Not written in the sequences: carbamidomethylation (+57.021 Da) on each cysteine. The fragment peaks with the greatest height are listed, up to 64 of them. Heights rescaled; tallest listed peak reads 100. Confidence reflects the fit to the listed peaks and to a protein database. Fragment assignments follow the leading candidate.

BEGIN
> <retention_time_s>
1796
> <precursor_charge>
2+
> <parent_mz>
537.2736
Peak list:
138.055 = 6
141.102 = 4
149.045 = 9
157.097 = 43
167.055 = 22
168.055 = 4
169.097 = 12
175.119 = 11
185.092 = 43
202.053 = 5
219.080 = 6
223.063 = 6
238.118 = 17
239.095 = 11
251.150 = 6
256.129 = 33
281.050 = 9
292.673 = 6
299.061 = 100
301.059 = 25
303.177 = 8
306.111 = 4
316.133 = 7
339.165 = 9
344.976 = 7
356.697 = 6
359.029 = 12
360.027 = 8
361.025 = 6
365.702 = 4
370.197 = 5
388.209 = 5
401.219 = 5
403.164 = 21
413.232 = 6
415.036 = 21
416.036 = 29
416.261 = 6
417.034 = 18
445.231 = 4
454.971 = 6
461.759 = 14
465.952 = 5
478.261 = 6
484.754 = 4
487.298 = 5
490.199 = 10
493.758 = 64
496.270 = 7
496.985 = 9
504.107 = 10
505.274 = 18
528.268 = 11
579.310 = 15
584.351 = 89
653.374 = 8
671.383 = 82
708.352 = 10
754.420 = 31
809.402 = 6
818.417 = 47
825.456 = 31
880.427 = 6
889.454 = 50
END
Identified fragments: y1 +R at 175.12; y2 +Q at 303.18; y3 +L at 416.26; y4 +A at 487.30; y5 +P at 584.35; y6 +S at 671.38; y7 +M[Oxidation] at 818.42; y8 +A at 889.45; y8++ at 445.23; y9++ +P at 493.76; b2 +SP at 185.09; b3 +A at 256.13; b4 +M[Oxidation] at 403.16; b5 +S at 490.20; y6-H2O at 653.37; y7-CH4SO at 754.42; y8-CH4SO at 825.46; y8-CH4SO++ at 413.23; y9-CH4SO++ at 461.76; y9-H2O++ at 484.75; b3-H2O at 238.12; b4-CH4SO at 339.17; a2 at 157.10; precursor-CH4SO++ at 505.27; precursor-H2O++ at 528.27; PA-CO internal at 141.10; PA internal at 169.10; AM[Oxidation] internal at 219.08; AM[Oxidation]S internal at 306.11; PAM[Oxidation] internal at 316.13
Candidates:
1. SPAM[Oxidation]SPALQR, confident, 99%
Chemical formula: C44H76N14O15S
Theoretical neutral mass: 1072.5335 Da
Protein's organism: Homo sapiens
Stretches of unproven order: none

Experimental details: Species sampled: Homo sapiens. How were the ions fragmented? By HCD.